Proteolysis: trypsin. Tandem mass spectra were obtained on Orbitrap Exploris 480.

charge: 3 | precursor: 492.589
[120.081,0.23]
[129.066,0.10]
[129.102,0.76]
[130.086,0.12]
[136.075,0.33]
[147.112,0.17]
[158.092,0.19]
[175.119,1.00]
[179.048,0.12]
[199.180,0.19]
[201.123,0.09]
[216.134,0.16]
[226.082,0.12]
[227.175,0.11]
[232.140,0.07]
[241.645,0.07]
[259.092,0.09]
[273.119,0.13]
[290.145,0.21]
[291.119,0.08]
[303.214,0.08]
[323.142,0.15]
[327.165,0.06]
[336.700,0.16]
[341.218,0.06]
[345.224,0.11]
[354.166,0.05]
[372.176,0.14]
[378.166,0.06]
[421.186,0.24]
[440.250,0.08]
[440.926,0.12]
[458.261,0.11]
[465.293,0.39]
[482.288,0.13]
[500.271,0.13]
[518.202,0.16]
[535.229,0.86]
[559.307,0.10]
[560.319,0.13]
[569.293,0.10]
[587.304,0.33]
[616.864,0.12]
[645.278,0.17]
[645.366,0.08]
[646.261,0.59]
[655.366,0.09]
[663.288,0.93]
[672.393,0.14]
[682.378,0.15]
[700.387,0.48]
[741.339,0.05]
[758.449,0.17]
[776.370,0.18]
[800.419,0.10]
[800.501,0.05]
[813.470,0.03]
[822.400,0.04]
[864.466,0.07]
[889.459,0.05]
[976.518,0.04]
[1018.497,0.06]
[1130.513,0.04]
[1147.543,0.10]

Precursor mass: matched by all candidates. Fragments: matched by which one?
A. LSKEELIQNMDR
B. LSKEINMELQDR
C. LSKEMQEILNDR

It's A: LSKEELIQNMDR. Ion matches (b and y): 14 for A, 6 for B and 6 for C.

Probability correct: 0.99
Interpreted peaks: 175.119 [y1+], 290.145 [y2+], 421.186 [y3+], 535.229 [y4+], 663.288 [y5+], 776.370 [y6+], 889.459 [y7+], 1018.497 [y8+], 1147.543 [y9+], 201.123 [b2+], 458.261 [b4+], 587.304 [b5+], 700.387 [b6+], 813.470 [b7+], 158.092 [y1-NH3+], 273.119 [y2-NH3+], 518.202 [y4-NH3+], 645.278 [y5-H2O+], 646.261 [y5-NH3+], 323.142 [y5-H2O++], 1130.513 [y9-NH3+], 440.250 [b4-H2O+], 569.293 [b5-H2O+], 682.378 [b6-H2O+], 559.307 [a5+], 672.393 [a6+], 199.180 [internal LI-CO], 216.134 [internal SK], 227.175 [internal LI], 259.092 [internal EE], 354.166 [internal EEL-H2O], 372.176 [internal EEL], 500.271 [internal KEEL]